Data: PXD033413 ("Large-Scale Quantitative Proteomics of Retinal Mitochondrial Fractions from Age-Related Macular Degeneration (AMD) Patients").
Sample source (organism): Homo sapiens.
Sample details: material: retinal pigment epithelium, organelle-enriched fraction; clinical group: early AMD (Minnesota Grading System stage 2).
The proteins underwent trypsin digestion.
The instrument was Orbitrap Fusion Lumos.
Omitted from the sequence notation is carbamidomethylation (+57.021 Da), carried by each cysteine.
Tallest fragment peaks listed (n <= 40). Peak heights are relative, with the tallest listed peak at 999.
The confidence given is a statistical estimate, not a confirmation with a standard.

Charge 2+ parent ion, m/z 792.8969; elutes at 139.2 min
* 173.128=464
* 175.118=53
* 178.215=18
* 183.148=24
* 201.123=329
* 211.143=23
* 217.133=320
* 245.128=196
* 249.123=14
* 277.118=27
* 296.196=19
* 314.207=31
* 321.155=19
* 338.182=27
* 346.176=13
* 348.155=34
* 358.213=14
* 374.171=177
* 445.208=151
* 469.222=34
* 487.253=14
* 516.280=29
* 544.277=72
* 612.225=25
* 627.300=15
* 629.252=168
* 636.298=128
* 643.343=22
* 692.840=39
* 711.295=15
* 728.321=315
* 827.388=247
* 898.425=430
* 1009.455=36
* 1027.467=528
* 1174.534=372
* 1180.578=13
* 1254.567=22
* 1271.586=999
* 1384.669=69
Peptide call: SILPFEAVVCMYR (confidence 99%)
Mods: only the fixed ones | Elemental formula: C72H113N17O19S2 | Calculated monoisotopic mass: 1583.7840 Da | Mass error: -3.0 ppm | Intensity explained: 98% | Protein match: Retinol dehydrogenase 10 (RDH10, Q8IZV5) | Position in protein: 301-313 | Taxon: Homo sapiens | Neutral mass: 1583.779 Da | Order not shown by the fragments: S1-I2
Explained peaks:
* 175.118 = y1
* 338.182 = y2
* 469.222 = y3
* 629.252 = y4
* 728.321 = y5
* 827.388 = y6
* 898.425 = y7
* 1027.467 = y8
* 1174.534 = y9
* 1271.586 = y10
* 636.298 = y10(2+)
* 1384.669 = y11
* 692.840 = y11(2+)
* 201.123 = b2
* 314.207 = b3
* 321.155 = y2-NH3
* 612.225 = y4-NH3
* 711.295 = y5-NH3
* 1009.455 = y8-H2O
* 1254.567 = y10-NH3
* 296.196 = b3-H2O
* 173.128 = a2
* 183.148 = internal-LP-CO
* 211.143 = internal-LP
* 217.133 = internal-PF-CO
* 245.128 = internal-PF
* 249.123 = internal-FE-CO
* 277.118 = internal-FE
* 348.155 = internal-FEA
* 358.213 = internal-LPF
* 374.171 = internal-PFE
* 445.208 = internal-PFEA
* 487.253 = internal-LPFE
* 544.277 = internal-PFEAV
* 643.343 = internal-PFEAVV